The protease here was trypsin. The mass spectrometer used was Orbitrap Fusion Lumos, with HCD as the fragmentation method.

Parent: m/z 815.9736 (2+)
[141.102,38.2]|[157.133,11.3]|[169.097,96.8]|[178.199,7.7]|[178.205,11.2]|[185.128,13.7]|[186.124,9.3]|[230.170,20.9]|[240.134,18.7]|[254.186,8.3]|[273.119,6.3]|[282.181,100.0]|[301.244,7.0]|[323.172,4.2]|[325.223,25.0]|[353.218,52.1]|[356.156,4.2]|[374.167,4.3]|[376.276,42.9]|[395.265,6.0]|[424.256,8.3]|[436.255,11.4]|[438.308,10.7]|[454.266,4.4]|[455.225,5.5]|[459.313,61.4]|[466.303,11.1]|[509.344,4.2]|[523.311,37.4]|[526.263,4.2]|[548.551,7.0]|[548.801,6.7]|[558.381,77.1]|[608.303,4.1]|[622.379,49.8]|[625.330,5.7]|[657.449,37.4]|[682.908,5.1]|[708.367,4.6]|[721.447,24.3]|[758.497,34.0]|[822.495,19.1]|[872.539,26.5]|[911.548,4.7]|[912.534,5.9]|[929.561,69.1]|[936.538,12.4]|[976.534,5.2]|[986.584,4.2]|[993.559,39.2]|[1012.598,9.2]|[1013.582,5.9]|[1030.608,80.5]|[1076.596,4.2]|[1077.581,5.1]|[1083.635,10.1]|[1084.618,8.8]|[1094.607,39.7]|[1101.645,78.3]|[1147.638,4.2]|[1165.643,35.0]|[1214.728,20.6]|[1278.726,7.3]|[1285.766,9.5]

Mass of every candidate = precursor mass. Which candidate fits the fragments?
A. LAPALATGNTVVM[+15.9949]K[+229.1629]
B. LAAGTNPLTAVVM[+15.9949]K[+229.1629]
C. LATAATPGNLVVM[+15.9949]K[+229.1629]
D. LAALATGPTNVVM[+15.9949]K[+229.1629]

A, i.e. LAPALATGNTVVM[+15.9949]K[+229.1629].

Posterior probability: 99%
Peak annotations: [(157.133, "a2"), (185.128, "b2"), (230.170, "intact tag"), (240.134, "internal APA"), (254.186, "a3"), (273.119, "internal TGN"), (282.181, "b3"), (325.223, "a4"), (353.218, "b4"), (374.167, "internal TGNT"), (376.276, "y1"), (438.308, "a5"), (454.266, "internal PALAT"), (459.313, "y2-CH4SO"), (466.303, "b5"), (523.311, "y2"), (558.381, "y3-CH4SO"), (622.379, "y3"), (657.449, "y4-CH4SO"), (721.447, "y4"), (758.497, "y5-CH4SO"), (822.495, "y5"), (872.539, "y6-CH4SO"), (929.561, "y7-CH4SO"), (936.538, "y6"), (976.534, "y7-NH3"), (993.559, "y7"), (1030.608, "y8-CH4SO"), (1076.596, "y8-H2O"), (1077.581, "y8-NH3"), (1094.607, "y8"), (1101.645, "y9-CH4SO"), (1147.638, "y9-H2O"), (1165.643, "y9"), (1214.728, "y10-CH4SO"), (1278.726, "y10"), (1285.766, "y11-CH4SO")]